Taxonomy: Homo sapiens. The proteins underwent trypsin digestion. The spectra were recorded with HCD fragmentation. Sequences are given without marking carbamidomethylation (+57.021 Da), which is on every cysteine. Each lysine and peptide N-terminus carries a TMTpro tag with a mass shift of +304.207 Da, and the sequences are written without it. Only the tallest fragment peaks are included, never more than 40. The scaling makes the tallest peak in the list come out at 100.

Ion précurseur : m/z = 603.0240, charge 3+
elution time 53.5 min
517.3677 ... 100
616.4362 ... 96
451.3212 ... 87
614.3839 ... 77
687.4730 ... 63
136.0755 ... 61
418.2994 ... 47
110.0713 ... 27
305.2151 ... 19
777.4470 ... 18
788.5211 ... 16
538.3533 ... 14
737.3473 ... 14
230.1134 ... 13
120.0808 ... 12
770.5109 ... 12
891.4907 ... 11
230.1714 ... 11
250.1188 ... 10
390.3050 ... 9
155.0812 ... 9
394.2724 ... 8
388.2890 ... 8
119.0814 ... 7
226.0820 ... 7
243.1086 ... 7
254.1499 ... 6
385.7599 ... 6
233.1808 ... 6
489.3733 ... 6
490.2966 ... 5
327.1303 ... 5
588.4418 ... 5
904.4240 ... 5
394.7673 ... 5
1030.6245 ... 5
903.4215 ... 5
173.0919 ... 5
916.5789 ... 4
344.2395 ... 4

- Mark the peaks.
    451.3212 y1
  614.3839 y2
  777.4470 y3
  891.4907 y4
  418.2994 b1
  517.3677 b2
  616.4362 b3
  687.4730 b4
  788.5211 b5
  916.5789 b6
  1030.6245 b7
  770.5109 b5-H2O
  390.3050 a1
  489.3733 a2
  588.4418 a3
  155.0812 int. AT-H2O
  173.0919 int. AT
  230.1134 int. TQ
  243.1086 int. QN
  136.0755 Y immonium
  305.2151 tag ion

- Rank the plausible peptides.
  LVVATQNYYK (high, 99%)

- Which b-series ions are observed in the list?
  b1, b2, b3, b4, b5, b6 and b7.

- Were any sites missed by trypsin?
  No missed sites.

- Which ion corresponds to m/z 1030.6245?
  The peak at m/z 1030.6245 comes from b7, that is, the first 7 residues (LVVATQN), charge 1+.

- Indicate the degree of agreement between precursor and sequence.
  Error -1.9 ppm vs. calculated m/z 603.0252.